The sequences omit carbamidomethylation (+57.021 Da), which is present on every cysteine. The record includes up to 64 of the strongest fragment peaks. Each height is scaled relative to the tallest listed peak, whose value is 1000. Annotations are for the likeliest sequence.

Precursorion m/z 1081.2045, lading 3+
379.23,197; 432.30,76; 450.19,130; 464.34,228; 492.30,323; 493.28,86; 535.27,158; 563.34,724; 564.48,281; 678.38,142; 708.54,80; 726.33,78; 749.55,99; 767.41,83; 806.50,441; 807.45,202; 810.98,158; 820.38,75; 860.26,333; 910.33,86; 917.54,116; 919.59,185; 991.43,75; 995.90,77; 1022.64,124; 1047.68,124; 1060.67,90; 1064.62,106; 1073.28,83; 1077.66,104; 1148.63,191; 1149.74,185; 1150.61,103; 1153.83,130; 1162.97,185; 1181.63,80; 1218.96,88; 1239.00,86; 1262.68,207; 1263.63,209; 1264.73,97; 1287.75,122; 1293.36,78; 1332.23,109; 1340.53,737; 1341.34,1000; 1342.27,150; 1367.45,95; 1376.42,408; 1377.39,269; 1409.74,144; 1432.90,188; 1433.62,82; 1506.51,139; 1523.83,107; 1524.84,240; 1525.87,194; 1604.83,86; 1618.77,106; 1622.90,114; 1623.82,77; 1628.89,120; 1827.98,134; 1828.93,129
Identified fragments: 678.38 y6 | 749.55 y7 +A | 806.50 y8 +G | 1077.66 y11 +GTL | 1148.63 y12 +A | 1262.68 y13 +N | 1409.74 y14 +F | 1523.83 y15 +N | 1622.90 y16 +V | 1340.53 y26++ | 379.23 b4 | 492.30 b5 +L | 563.34 b6 +A | 708.54 b14++ | 860.26 b17++ +GFV | 1047.68 b20++ +NFN | 1218.96 b24++ | 1604.83 y16-H2O | 464.34 a5 | 919.59 b10 or y9 | 493.28 b5 isotope | 564.48 b6 isotope | 807.45 y8 isotope | 1623.82 y16 isotope
Hits:
1. LGAHLAPGTTVMHEGFVNFNAGTLGASMVEGR [0.90]
PTMs: none; Elemental formula: C141H221N41O43S2; Precursor error: +3.3 ppm; Measured neutral mass: 3240.592 Da

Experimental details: The sample was obtained from Cutibacterium granulosum DSM 20700. The enzyme used for digestion was trypsin. Instrument: Orbitrap Fusion Lumos (fragmentation by CID). Fragments were measured at unit resolution, so match them within 0.5 m/z.